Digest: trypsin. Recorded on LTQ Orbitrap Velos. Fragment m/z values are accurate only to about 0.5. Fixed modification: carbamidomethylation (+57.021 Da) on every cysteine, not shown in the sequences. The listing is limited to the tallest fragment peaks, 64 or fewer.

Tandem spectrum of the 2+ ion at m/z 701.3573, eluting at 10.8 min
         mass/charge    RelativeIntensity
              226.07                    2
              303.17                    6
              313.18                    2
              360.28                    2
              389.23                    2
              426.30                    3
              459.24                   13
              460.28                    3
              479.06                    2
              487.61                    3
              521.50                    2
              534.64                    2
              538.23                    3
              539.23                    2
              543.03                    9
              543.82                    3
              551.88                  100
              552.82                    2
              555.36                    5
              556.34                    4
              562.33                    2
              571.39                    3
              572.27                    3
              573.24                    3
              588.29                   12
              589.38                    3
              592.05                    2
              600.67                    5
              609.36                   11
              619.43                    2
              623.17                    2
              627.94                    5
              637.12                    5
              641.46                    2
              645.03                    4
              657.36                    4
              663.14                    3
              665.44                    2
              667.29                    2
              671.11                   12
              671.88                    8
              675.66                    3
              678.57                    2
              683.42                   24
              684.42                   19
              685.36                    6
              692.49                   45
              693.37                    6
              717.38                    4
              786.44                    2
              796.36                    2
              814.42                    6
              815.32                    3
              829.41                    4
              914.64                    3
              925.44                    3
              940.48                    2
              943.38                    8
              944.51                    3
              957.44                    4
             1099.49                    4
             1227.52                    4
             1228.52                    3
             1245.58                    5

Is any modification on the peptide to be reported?
No, nothing to report.

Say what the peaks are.
303.17 (y2 +QR), 459.24 (y3 +R), 588.29 (y4 +E), 717.38 (y5 +E), 551.88 (y8++ +KQE), 609.36 (y9++ +D), 685.36 (b6), 814.42 (b7 +E), 943.38 (b8 +E), 1099.49 (b9 +R), 1227.52 (b10 +Q), 829.41 (y6-NH3), 957.44 (y7-NH3), 543.03 (y8-H2O++), 538.23 (b5-H2O), 667.29 (b6-H2O), 796.36 (b7-H2O), 925.44 (b8-H2O), 657.36 (a6), 692.49 (precursor-H2O++), 460.28 (y3 isotope), 589.38 (y4 isotope), 815.32 (b7 isotope), 944.51 (b8 isotope), 1228.52 (b10 isotope)

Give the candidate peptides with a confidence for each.
LADKQEEERQR
Probability correct: 99%

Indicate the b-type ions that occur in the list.
b6, b7, b8, b9 and b10.